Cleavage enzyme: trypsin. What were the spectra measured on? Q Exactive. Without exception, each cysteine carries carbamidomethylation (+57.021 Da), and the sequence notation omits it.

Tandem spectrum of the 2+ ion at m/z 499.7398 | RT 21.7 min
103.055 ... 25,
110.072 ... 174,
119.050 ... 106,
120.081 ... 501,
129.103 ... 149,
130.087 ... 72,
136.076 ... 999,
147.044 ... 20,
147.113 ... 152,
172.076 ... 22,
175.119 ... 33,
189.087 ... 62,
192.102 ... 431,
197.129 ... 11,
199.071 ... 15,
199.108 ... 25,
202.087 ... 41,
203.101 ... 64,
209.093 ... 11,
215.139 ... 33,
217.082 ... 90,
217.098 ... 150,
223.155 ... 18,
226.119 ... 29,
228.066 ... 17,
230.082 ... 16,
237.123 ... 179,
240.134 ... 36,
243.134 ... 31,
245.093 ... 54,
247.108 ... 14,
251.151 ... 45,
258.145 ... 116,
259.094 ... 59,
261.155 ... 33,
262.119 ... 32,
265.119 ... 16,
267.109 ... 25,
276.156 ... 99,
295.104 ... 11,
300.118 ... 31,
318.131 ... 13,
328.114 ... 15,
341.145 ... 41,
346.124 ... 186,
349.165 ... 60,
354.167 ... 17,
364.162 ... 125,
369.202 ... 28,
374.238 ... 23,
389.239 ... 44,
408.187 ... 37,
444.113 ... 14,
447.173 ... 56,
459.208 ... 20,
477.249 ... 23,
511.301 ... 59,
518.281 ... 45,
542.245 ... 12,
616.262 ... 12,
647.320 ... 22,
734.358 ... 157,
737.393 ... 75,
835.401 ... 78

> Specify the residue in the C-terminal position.
That is lysine (K).

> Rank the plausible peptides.
1) YTSEEIEK (99%)

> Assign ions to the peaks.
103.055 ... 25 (none),
110.072 ... 174 (none),
119.050 ... 106 (none),
120.081 ... 501 (none),
129.103 ... 149 (y1-H2O),
130.087 ... 72 (y1-NH3),
136.076 ... 999 (Imm-Y),
147.044 ... 20 (none),
147.113 ... 152 (y1),
172.076 ... 22 (none),
175.119 ... 33 (none),
189.087 ... 62 (none),
192.102 ... 431 (none),
197.129 ... 11 (none),
199.071 ... 15 (none),
199.108 ... 25 (none),
202.087 ... 41 (none),
203.101 ... 64 (none),
209.093 ... 11 (none),
215.139 ... 33 (none),
217.082 ... 90 (none),
217.098 ... 150 (none),
223.155 ... 18 (none),
226.119 ... 29 (none),
228.066 ... 17 (none),
230.082 ... 16 (none),
237.123 ... 179 (a2),
240.134 ... 36 (none),
243.134 ... 31 (none),
245.093 ... 54 (none),
247.108 ... 14 (b2-H2O),
251.151 ... 45 (none),
258.145 ... 116 (y2-H2O),
259.094 ... 59 (none),
261.155 ... 33 (none),
262.119 ... 32 (none),
265.119 ... 16 (b2),
267.109 ... 25 (none),
276.156 ... 99 (y2),
295.104 ... 11 (none),
300.118 ... 31 (int TSE-H2O),
318.131 ... 13 (int TSE),
328.114 ... 15 (int SEE-H2O),
341.145 ... 41 (none),
346.124 ... 186 (int SEE),
349.165 ... 60 (none),
354.167 ... 17 (none),
364.162 ... 125 (none),
369.202 ... 28 (none),
374.238 ... 23 (none),
389.239 ... 44 (y3),
408.187 ... 37 (none),
444.113 ... 14 (none),
447.173 ... 56 (int TSEE),
459.208 ... 20 (int SEEI),
477.249 ... 23 (none),
511.301 ... 59 (none),
518.281 ... 45 (y4),
542.245 ... 12 (none),
616.262 ... 12 (none),
647.320 ... 22 (y5),
734.358 ... 157 (y6),
737.393 ... 75 (none),
835.401 ... 78 (y7)